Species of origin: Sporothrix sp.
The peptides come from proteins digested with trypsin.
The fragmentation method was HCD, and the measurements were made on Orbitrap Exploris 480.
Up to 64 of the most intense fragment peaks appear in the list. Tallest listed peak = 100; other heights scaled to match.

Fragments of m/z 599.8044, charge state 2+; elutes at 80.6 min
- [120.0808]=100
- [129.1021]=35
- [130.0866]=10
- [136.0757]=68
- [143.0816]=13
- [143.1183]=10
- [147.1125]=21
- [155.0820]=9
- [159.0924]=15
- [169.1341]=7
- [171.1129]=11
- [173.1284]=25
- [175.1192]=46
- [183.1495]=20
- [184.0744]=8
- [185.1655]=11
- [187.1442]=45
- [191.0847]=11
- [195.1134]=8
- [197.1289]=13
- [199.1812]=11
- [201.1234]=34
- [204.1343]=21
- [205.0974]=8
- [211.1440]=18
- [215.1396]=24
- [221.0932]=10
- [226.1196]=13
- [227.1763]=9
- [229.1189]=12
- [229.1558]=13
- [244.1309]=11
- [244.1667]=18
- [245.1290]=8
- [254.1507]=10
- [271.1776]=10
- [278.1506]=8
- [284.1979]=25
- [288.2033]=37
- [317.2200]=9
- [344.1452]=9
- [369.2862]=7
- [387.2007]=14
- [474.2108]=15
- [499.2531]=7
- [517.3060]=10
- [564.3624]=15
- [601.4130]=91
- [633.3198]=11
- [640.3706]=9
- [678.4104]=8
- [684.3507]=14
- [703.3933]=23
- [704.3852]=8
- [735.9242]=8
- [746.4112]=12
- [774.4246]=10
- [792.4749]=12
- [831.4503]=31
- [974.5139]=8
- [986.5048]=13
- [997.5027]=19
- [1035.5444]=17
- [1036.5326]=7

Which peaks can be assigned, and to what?
175.1192 (y1 +R) | 288.2033 (y2 +I) | 517.3060 (y4 +TQ) | 703.3933 (y5 +W) | 774.4246 (y6 +A) | 831.4503 (y7 +G) | 1035.5444 (y9 +GF) | 221.0932 (b2 +YG) | 271.1776 (y2-NH3) | 120.0808 (imm F) | 136.0757 (imm Y) | 159.0924 (imm W)

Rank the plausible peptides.
YGFGAWTQIR (0.99)

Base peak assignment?
The annotation at m/z 120.0808 is imm F, which stands for the immonium ion of phenylalanine.

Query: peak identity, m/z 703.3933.
m/z 703.3933 represents y5, namely the last 5 residues (WTQIR), charge 1+.

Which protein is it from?
ATP-dependent DNA helicase Hrp3 (hrp3, A0ABP0BST5, Sporothrix eucalyptigena), residues 1284 to 1293; the same sequence is also encoded elsewhere (other genes: 1).

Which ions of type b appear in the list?
b2.